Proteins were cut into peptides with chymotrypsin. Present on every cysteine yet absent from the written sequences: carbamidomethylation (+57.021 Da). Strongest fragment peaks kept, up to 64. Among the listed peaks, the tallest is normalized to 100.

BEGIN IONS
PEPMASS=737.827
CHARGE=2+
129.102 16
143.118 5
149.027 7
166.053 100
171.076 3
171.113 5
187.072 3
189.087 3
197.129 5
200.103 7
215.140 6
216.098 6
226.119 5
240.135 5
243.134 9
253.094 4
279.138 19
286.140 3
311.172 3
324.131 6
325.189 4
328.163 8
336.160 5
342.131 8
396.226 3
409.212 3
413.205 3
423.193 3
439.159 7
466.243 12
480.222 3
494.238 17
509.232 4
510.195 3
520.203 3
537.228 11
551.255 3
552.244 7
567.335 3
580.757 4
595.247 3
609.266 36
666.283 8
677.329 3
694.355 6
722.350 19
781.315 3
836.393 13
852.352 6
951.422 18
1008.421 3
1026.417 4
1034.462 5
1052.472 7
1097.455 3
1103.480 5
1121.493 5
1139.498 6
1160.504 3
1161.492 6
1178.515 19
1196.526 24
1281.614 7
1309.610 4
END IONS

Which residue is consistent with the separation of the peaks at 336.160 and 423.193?
The residue mass of serine (S) is 87.032, which matches the gap of 87.033.

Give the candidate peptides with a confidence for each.
VADAHDLNDTSGIM[Oxidation] 0.99

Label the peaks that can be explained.
y1 166.053
b6 609.266
b12 1196.526
y2 279.138
b12-H2O 1178.515
b7 722.350
b9 951.422
b5 494.238
b8 836.393
a5 466.243
b10 1052.472
a13 1281.614
int. DAHD 439.159
a7 694.355
y2-CH4SO 215.140
b11 1139.498
int. DAH 324.131
y3 336.160
b10-H2O 1034.462
a2 143.118
b11-H2O 1121.493
b2 171.113
int. HD 253.094
b13 1309.610
b3 286.140
int. TS-H2O 171.076
int. TS 189.087
int. HDLN 480.222
int. AD 187.072
y4 423.193

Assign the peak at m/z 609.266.
Peak at m/z 609.266, assigned b6: the first 6 residues (VADAHD), charge 1+.

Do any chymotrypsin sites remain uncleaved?
Uncut after L7; total 1.

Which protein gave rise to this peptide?
Cytochrome b-c1 complex subunit 1, mitochondrial (ucr-1, P98080), residues 347 to 360.